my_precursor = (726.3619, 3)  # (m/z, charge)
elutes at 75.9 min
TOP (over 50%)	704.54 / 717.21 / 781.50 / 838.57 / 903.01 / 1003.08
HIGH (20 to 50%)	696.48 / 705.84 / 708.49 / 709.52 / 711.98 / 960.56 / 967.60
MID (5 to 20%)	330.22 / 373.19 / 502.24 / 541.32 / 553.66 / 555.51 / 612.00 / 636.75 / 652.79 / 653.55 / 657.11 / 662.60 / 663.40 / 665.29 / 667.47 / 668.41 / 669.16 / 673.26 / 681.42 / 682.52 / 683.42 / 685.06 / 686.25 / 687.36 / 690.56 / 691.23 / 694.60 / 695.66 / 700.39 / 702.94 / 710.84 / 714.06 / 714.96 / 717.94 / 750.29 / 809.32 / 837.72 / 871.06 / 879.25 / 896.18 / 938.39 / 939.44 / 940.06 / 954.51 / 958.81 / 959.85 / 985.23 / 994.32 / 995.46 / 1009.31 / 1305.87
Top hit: (+43.01)-EAEENPELVQEAPHTTIVK
Estimated probability: 0.80
Fragment assignments: 995.46: y9, 612.00: y11²⁺, 781.50: y14²⁺, 838.57: y15²⁺, 903.01: y16²⁺, 967.60: y17²⁺, 1003.08: y18²⁺, 373.19: b3, 502.24: b4, 681.42: y6-NH3, 938.39: b8-NH3

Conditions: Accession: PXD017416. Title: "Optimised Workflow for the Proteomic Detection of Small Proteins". Sample origin: Bacillus subtilis subsp. subtilis str. 168. It compares small protein enrichment on small-pore solid phase material, alternative proteases to trypsin (Lys-C, Arg-C, chymotrypsin) and a proteogenomic search database, and applies the protocol to cells grown under 14 conditions. Conditions of this sample: strain: 168 trp+; material: cells; extract: Lys-C digest; method: LTQ Orbitrap Elite, CID. Proteins were cut into peptides with trypsin. Dissociation method: CID. Fragment tolerance: 0.5 m/z.